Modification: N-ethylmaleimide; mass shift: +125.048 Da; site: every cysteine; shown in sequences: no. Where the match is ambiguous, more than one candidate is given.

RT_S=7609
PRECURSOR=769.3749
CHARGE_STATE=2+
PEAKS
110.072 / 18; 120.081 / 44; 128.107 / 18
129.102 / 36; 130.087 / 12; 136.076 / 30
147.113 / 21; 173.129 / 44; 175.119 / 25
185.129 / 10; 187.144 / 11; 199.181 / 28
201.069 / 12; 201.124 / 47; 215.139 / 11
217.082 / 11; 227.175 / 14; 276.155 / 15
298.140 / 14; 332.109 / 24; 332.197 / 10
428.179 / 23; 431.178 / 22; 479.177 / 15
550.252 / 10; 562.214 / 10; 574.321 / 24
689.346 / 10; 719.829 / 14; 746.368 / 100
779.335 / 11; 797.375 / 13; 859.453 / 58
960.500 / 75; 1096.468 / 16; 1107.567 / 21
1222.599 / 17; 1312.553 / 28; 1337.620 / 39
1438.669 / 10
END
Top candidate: VTDDFTLGDANIEK (confident)
Modified residues: none
Formula: C66H104N16O26
Monoisotopic mass: 1536.7308 Da
Mass error: +2.9 ppm
Bonds covered: 11 of 13
Protein match: Uncharacterized protein, isoform H (Dmel\CG7518, Q9VG05)
Ions assigned: 120.081 is immonium F, 129.102 is y1-18, 130.087 is y1-17, 147.113 is y1, 173.129 is a2, 187.144 is int TL-28, 201.124 is b2, 215.139 is int TL, 217.082 is int TD, 276.155 is y2, 298.140 is b3-18, 332.109 is int TDD, 431.178 is b4, 479.177 is int TDDF, 574.321 is y5, 689.346 is y6, 746.368 is y7, 859.453 is y8, 960.500 is y9, 1107.567 is y10, 1222.599 is y11, 1337.620 is y12, 1438.669 is y13

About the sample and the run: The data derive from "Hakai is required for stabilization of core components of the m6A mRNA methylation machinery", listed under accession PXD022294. The origin of the sample is Drosophila melanogaster. The sample: strain: S2R+; material: cells; genotype: control knockdown (lacZ dsRNA). Cleaved with trypsin. Setup: Q Exactive Plus, HCD.